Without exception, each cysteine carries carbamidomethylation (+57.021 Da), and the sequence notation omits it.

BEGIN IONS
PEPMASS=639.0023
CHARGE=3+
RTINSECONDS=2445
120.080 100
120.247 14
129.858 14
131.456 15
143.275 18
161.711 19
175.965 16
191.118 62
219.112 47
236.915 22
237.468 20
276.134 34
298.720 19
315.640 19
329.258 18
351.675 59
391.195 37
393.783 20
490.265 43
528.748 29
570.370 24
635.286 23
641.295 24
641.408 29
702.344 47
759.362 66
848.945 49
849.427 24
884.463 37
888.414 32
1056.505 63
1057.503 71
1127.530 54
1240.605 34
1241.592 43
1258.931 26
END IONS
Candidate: FAGASIKIAPAEGPDVSER (confident)
Modified residues: none; Elemental formula: C84H135N23O28; Calculated monoisotopic mass: 1913.9847 Da; Matched intensity: 68%; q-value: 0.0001; Protein: Insulin-like growth factor 2 mRNA-binding protein 2 (IGF2BP2, Q9Y6M1); Stretches of unproven order: A4-K7, P10-A11, P14-D15, S17-R19
Assignments: immonium F = 120.080 | a(2)+ = 191.118 | b(2)+ = 219.112 | b(3)+ = 276.134 | y(6)++ = 351.675 | y(3)+ = 391.195 | y(4)+ = 490.265 | y(10)++ = 528.748 | y(6)+ = 702.344 | y(7)+ = 759.362 | y(17)++ = 848.945 | y(18)++ = 884.463 | y(8)+ = 888.414 | y(10)+ = 1056.505 | y(10)+ isotope = 1057.503 | y(11)+ = 1127.530 | y(12)+ = 1240.605

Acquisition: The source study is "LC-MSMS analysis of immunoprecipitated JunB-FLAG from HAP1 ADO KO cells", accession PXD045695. The sample originates from Homo sapiens. Flag-Trap immunoprecipitation of JUNB-FLAG, on-bead reduction (DTT), alkylation (chloroacetamide), overnight Arg-C digestion, C18 desalting; nanoLC (Ultimate 3000, EASY-spray) coupled to Orbitrap Eclipse, label-free DDA. Sample details: strain: HAP1; material: cells; genotype: ADO knockout, transfected with JUNB-FLAG plasmid; health: chronic myelogenous leukemia derived cell line; treatment: non-targeting control siRNA; dose: 25 nM siRNA; medium: IMDM; extract: JUNB-FLAG immunoprecipitation (Flag-Trap), Arg-C digest. Instrument = Orbitrap Eclipse; fragmentation = HCD.